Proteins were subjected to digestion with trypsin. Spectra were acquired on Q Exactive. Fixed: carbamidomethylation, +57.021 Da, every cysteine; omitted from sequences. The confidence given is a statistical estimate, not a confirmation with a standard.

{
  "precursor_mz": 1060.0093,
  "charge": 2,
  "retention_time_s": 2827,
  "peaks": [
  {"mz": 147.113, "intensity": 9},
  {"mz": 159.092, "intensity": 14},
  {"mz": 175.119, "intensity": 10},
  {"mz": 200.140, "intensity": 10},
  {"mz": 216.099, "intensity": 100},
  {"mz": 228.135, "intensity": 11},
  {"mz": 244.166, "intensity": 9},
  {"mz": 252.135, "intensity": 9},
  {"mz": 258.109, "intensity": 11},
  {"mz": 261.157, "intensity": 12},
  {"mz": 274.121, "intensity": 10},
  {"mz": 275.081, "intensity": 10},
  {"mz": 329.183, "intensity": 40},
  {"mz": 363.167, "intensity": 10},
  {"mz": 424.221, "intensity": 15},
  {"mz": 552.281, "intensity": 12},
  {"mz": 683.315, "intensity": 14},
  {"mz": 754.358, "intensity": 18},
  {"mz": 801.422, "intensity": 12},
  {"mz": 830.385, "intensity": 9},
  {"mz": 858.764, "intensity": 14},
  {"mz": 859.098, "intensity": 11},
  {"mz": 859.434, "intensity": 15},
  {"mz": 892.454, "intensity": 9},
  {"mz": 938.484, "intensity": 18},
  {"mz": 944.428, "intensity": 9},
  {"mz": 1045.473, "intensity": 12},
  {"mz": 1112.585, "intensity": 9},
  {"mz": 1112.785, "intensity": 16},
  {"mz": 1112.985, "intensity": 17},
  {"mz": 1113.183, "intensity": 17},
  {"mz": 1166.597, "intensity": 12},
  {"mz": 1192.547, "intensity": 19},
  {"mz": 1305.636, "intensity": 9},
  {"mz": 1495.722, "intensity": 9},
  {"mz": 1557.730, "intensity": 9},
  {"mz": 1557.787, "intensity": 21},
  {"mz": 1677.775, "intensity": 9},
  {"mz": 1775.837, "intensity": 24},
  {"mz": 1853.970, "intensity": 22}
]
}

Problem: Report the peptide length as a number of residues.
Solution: Its length is 17 residues.

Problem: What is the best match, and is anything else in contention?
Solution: TNILDQEIFTNFMQYNK (confidence 0.99)

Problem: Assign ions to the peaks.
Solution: 147.113 = y1+ | 200.140 = internal NI-CO | 216.099 = b2+ | 228.135 = internal NI | 258.109 = internal QE | 261.157 = y2+ | 329.183 = b3+ | 363.167 = internal FTN | 424.221 = y3+ | 552.281 = y4+ | 683.315 = y5+ | 830.385 = y6+ | 944.428 = y7+ | 1045.473 = y8+ | 1192.547 = y9+ | 1305.636 = y10+ | 1677.775 = y13+

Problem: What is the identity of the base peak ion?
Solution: The ion b2+ accounts for m/z 216.099: the first 2 residues (TN), charge 1+.